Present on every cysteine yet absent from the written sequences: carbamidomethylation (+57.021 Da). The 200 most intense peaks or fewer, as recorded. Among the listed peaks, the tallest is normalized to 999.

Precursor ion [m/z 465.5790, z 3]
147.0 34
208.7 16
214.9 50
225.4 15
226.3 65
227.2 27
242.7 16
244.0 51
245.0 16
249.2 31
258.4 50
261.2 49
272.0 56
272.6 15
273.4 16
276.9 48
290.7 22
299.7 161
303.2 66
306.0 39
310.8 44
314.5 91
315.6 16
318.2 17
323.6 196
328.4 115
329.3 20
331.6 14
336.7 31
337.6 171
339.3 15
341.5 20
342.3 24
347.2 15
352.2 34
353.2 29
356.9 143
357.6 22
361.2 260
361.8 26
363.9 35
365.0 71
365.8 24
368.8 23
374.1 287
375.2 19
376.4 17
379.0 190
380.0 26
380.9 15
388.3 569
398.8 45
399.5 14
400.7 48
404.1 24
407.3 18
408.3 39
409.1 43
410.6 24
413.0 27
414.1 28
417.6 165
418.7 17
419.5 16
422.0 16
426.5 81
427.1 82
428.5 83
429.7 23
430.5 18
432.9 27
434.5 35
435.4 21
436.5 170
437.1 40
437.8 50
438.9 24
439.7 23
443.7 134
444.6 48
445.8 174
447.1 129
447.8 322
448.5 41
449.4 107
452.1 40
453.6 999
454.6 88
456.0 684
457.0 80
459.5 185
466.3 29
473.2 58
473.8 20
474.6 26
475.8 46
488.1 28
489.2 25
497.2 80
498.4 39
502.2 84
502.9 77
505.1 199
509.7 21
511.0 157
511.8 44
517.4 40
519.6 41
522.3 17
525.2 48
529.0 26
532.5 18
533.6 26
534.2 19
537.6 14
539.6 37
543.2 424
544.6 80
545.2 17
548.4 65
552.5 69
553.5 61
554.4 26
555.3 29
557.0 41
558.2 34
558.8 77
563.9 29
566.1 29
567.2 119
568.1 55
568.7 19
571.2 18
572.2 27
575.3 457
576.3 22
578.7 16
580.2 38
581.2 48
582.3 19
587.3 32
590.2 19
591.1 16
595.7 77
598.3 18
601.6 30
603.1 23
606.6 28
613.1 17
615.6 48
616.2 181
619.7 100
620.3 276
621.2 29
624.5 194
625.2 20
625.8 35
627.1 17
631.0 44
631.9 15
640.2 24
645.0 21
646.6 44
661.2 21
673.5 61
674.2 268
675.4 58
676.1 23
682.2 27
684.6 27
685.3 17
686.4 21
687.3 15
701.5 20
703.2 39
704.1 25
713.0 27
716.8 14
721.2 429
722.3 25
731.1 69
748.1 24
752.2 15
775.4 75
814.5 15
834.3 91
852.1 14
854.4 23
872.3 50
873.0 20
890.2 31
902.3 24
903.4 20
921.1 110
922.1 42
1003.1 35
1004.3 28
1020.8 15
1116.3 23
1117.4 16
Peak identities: y(1)+ = 147.0, b(6)++ = 337.6, y(6)++ = 361.2, y(3)+ = 374.1, y(3)+ iso1 = 375.2, b(7)-H2O++ = 379.0, b(7)++ = 388.3, y(7)-H2O++ = 417.6, y(7)++ = 427.1, y(11)+++ or b(8)-H2O++ = 436.5, b(8)++ = 445.8, b(4)+ = 456.0, b(4)+ iso1 = 457.0, precursor-H2O+++ = 459.5, b(9)-H2O++ = 502.2, y(4)+ = 505.1, b(5)+ = 543.2, y(5)+ = 620.3, y(5)+ iso1 = 621.2, b(6)+ = 674.2, b(6)+ iso1 = 675.4, y(6)+ = 721.2, y(6)+ iso1 = 722.3, y(7)-H2O+ = 834.3, b(8)+ = 890.2
Rank 1: SRLVSMTDMLNK - 99%
Elemental formula: C57H103N17O19S2
Precursor mass error: +6.7 ppm
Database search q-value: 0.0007
Protein match: Fructose-bisphosphate aldolase (C8U37_11733, A0A2T5IF45)
Protein positions: 2-13
Species: Trichococcus patagoniensis
Neutral mass: 1393.715 Da
Order not fixed by the main ion series: S1-V4, L10-N11

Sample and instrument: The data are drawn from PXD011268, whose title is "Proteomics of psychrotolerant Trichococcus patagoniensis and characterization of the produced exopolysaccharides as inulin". Material from Trichococcus patagoniensis was analysed. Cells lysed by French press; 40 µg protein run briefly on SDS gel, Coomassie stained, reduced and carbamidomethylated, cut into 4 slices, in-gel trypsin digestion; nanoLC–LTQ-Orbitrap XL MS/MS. The sample: strain: DSM 18806T; material: cells; treatment: growth at 0 °C; extract: French press lysate, in-gel tryptic digest; fraction: gel slice d. Protease for the digest: trypsin. Fragmentation was carried out by CID. Low-resolution MS/MS; allow 0.5 m/z on fragment masses.